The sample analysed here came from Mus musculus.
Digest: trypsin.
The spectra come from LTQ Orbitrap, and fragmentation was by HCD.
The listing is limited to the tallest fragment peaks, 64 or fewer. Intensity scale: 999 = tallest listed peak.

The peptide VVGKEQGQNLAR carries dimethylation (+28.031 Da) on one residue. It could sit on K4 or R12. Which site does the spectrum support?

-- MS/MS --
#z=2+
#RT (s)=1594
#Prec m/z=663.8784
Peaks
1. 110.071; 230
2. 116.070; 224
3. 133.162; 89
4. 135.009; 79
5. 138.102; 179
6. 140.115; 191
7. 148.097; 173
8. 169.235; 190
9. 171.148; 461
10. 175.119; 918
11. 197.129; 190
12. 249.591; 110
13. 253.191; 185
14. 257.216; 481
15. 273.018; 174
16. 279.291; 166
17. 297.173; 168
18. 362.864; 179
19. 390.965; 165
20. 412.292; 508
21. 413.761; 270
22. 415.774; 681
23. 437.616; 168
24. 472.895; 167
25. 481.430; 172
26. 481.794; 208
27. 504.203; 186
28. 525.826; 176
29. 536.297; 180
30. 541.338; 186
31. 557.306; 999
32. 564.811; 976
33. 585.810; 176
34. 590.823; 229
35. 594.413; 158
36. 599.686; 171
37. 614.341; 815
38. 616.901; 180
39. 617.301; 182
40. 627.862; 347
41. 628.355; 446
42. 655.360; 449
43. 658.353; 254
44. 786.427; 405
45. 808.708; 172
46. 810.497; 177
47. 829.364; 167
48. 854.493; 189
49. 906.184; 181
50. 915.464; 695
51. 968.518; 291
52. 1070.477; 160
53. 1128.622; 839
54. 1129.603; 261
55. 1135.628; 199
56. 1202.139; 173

The modification lies on K4, hence VVGK[+28.0313]EQGQNLAR. Judged by y1 at 175.119, b4 at 412.292 and y8 at 915.464, the fit is to K4 and not to R12.

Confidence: 90%
Peak identities: 171.148 a2, 175.119 y1, 412.292 b4, 536.297 y9^2, 541.338 b5, 564.811 y10^2, 614.341 y11^2, 655.360 prec-NH3^2, 658.353 y6, 786.427 y7, 915.464 y8, 968.518 b9, 1128.622 y10, 1135.628 b11-NH3